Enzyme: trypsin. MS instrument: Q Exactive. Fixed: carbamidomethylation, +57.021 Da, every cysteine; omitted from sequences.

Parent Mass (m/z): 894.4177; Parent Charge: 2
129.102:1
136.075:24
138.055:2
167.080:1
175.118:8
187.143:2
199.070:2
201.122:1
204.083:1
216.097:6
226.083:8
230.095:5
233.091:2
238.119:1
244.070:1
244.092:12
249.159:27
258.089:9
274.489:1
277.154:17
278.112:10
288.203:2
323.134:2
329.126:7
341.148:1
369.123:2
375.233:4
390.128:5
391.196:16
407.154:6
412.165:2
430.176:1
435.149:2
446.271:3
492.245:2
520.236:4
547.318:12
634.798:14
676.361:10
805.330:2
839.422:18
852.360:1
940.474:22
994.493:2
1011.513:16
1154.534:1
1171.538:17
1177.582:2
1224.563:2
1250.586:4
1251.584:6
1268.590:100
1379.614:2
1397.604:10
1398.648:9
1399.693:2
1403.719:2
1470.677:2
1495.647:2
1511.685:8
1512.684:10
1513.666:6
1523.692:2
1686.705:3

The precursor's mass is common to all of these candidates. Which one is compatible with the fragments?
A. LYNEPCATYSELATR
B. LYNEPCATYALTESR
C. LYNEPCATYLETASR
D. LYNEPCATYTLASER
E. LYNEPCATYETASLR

(E)
Matched fragment ions of the b and y series: 13 for A, 13 for B, 12 for C, 12 for D and 16 for E.

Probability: 99%
Ions assigned: {"y1": 175.118, "y2": 288.203, "y3": 375.233, "y4": 446.271, "y5": 547.318, "y6": 676.361, "y7": 839.422, "y8": 940.474, "y9": 1011.513, "y10": 1171.538, "y11": 1268.590, "y11^2": 634.798, "y13": 1511.685, "b2": 277.154, "b3": 391.196, "b4": 520.236, "y11-18": 1250.586, "y12-18": 1379.614, "a2": 249.159, "a4": 492.245, "internal SL": 201.122, "internal NE-28": 216.097, "internal NE-18": 226.083, "internal PC-28": 230.095, "internal NE": 244.092, "internal PC": 258.089, "internal YN": 278.112, "internal PCA": 329.126, "internal YNE": 407.154, "internal PCAT": 430.176, "imm Y": 136.075, "y11-18 13C": 1251.584, "y13 13C": 1512.684}